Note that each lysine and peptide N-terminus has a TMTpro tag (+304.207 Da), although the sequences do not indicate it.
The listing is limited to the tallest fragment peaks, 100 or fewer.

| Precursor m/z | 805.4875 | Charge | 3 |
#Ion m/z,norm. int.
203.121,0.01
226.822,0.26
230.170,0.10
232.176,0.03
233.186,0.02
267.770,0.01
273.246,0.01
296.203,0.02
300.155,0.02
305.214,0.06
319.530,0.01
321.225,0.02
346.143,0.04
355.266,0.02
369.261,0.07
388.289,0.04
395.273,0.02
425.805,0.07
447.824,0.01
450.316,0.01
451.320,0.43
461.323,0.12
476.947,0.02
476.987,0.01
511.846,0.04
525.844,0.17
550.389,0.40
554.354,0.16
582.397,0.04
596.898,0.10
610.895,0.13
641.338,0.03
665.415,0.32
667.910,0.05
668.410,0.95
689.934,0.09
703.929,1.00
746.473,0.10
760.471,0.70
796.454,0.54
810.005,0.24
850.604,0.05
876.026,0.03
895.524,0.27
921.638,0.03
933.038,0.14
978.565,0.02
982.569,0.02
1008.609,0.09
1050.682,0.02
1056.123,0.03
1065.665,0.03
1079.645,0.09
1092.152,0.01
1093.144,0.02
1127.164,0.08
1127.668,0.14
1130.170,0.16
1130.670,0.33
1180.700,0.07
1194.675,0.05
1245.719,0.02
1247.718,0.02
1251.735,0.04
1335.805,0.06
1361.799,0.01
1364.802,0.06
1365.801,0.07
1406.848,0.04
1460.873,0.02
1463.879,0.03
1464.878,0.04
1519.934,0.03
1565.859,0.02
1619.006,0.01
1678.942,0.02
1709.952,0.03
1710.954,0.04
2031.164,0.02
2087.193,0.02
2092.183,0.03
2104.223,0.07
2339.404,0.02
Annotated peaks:
- 451.320: y1 +K
- 550.389: y2 +V
- 665.415: y3 +D
- 796.454: y4 +M
- 895.524: y5 +V
- 1008.609: y6 +L
- 1079.645: y7 +A
- 1194.675: y8 +D
- 369.261: b1++ +K
- 850.604: b2 +L
- 425.805: b2++
- 921.638: b3 +A
- 461.323: b3++
- 1050.682: b4 +E
- 525.844: b4++
- 554.354: b5++ +G
- 610.895: b6++ +L
- 1335.805: b7 +D
- 668.410: b7++
- 1406.848: b8 +A
- 703.929: b8++
- 1519.934: b9 +L
- 760.471: b9++
- 1619.006: b10 +V
- 810.005: b10++
- 933.038: b12++ +MD
- 982.569: b13++ +V
- 300.155: internal-EGL
- 346.143: internal-VMD
- 305.214: tag ion
Best hit: KLAEGLDALVMDVK (confident)
Molecular formula: C90[13C]21H191N19[15N]6O30S
Calculated monoisotopic mass: 2413.4436 Da
Precursor error: -1.2 ppm
Backbone bonds with an ion: 13 of 13
Observed mass: 2413.441 Da

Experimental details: Protease for the digest: trypsin. The spectra were recorded on Orbitrap Fusion Lumos.